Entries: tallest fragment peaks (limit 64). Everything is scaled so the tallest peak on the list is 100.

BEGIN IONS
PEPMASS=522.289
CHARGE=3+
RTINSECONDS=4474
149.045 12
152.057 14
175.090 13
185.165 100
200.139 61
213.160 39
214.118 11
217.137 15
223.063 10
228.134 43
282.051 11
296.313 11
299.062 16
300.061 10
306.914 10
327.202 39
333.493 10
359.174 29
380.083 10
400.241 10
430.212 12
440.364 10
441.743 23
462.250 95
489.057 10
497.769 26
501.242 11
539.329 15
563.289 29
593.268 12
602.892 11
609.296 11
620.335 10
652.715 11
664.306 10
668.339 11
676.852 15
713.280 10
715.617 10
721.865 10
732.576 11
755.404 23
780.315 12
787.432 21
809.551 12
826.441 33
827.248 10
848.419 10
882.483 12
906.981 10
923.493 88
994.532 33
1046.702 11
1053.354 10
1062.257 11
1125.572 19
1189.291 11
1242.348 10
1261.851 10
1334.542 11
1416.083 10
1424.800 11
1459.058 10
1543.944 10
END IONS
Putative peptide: LVNLMAPASEHAALK (prob. 0.99)
Molecular formula: C69H117N19O20S; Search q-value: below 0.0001; Precursor neutral mass: 1563.845 Da
Labelled peaks:
ion	m/z
a2	185.165
int(NL-CO)	200.139
b2	213.160
int(VN)	214.118
int(NL)	228.134
b3	327.202
int(NLM)	359.174
int(NLMA)	430.212
y9²⁺	462.250
y10²⁺	497.769
y5	539.329
y11²⁺	563.289
int(PASEHA)	593.268
y13-NH3²⁺	668.339
y13²⁺	676.852
y7	755.404
y8	826.441
y9	923.493
y10	994.532
y11	1125.572

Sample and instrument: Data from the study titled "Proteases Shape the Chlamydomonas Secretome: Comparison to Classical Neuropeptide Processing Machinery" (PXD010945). This sample is of Chlamydomonas reinhardtii origin. Experimental condition: material: soluble secretome of mating gametes; extract: SDS-PAGE gel slice, tryptic digest. Protein cleavage by trypsin. Mass spectrometer used: Orbitrap Fusion.